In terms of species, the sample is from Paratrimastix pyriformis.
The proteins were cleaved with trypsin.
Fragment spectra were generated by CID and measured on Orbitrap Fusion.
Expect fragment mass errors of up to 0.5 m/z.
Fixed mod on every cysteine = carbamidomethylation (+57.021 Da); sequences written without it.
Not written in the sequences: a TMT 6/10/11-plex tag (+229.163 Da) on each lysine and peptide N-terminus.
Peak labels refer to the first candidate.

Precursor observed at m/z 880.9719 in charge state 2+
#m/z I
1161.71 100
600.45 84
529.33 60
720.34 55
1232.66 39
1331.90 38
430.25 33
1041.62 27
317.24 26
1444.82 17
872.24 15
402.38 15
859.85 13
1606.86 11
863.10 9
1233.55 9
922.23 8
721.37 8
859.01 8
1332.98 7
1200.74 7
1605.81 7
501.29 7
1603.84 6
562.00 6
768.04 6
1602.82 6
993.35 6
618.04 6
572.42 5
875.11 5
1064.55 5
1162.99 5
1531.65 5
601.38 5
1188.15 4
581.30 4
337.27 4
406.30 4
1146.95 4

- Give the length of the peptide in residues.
  Its length is 17 residues.

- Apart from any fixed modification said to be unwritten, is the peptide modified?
  The answer is no.

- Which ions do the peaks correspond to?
  * 317.24 = b1
* 402.38 = a2
* 430.25 = b2
* 501.29 = a3
* 529.33 = b3
* 572.42 = a4
* 581.30 = y13^2
* 600.45 = b4
* 601.38 = b4 isotope
* 720.34 = y8
* 721.37 = y8 isotope
* 872.24 = p-H2O^2
* 922.23 = y10
* 993.35 = y11
* 1041.62 = b9
* 1064.55 = y12
* 1161.71 = y13
* 1232.66 = y14
* 1233.55 = y14 isotope
* 1331.90 = y15
* 1332.98 = y15 isotope
* 1444.82 = y16

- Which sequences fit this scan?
  SIVAPAASDSAATGGTR (very high, 99%)

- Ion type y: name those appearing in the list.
  y8, y10, y11, y12, y13, y14, y15 and y16.

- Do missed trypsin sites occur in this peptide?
  None.